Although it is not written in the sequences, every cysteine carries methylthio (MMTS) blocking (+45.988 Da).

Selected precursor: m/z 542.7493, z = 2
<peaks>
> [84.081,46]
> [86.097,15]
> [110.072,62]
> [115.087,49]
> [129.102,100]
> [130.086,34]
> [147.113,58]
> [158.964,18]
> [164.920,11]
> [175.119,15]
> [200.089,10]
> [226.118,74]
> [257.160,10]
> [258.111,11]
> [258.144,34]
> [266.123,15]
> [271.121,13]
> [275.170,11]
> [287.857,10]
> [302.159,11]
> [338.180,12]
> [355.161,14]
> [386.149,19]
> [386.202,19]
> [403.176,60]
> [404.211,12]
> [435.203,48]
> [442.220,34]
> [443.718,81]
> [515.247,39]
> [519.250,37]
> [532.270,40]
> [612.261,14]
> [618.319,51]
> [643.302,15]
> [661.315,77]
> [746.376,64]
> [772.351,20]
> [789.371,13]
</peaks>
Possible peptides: {"[-17.0265]-QSPQEQEQK": "99%"}
Formula: C44H69N13O19
Mass error: +0.7 ppm
From protein: High-affinity glutamine permease (GNP1, P48813)
Organism: Saccharomyces cerevisiae
Precursor neutral mass: 1083.484 Da
Residues the ladder does not order: Q1-S2
Marked peaks: 84.081 K-NH3 immonium, 129.102 y1-H2O, 130.086 y1-NH3, 147.113 y1, 257.160 y2-H2O, 258.144 y2-NH3, 275.170 y2, 355.161 int(PQE), 386.202 y3-H2O, 404.211 y3, 435.203 y7-NH3++, 443.718 y7++, 515.247 y4-NH3, 532.270 y4, 612.261 int(PQEQE), 643.302 y5-H2O, 661.315 y5, 772.351 y6-NH3, 789.371 y6

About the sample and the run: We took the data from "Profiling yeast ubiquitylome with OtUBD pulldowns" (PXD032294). The sample under study is from Saccharomyces cerevisiae. Sample conditions: material: whole cell lysate, affinity pulldown eluate; medium: YPD; time: mid-exponential phase. Proteolysis was carried out with trypsin. The experiment used Q Exactive as its mass spectrometer.